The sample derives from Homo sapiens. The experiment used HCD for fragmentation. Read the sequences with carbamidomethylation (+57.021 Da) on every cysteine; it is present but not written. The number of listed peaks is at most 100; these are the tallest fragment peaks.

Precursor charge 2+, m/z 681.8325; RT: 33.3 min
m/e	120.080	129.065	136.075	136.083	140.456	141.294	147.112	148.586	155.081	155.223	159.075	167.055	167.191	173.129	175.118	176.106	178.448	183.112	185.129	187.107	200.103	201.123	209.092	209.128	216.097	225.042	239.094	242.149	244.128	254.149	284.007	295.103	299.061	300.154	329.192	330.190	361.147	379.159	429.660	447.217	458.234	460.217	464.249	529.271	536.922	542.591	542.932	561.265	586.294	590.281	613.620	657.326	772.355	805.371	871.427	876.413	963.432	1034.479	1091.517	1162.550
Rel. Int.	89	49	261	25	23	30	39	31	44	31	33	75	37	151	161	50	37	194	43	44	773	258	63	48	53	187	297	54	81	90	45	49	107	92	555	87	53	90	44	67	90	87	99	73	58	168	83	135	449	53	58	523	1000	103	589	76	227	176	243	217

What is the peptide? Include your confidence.
  LSAGYVDAGAEPGR (high, 90%)

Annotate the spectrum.
129.07 (int AG) | 136.08 (Y immonium) | 155.08 (int PG) | 159.08 (int SA) | 173.13 (a2) | 175.12 (y1) | 183.11 (b2-H2O) | 200.10 (int AGA) | 201.12 (b2) | 216.10 (int SAG) | 254.15 (b3-H2O) | 329.19 (y3) | 379.16 (int SAGY) | 458.23 (y4) | 529.27 (y5) | 586.29 (y6) | 657.33 (y7) | 772.36 (y8) | 871.43 (y9) | 1034.48 (b11) | 1091.52 (y11) | 1162.55 (y12)

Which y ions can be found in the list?
y1, y3, y4, y5, y6, y7, y8, y9, y11 and y12.

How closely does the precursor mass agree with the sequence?
Calc. m/z 681.8360, error -5.2 ppm.

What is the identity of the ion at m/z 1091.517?
Peak m/z 1091.517 -> y11: the last 11 residues (GYVDAGAEPGR), charge 1+.

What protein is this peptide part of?
Lysophospholipid acyltransferase LPCAT4 (LPCAT4, Q643R3), residues 338 to 351.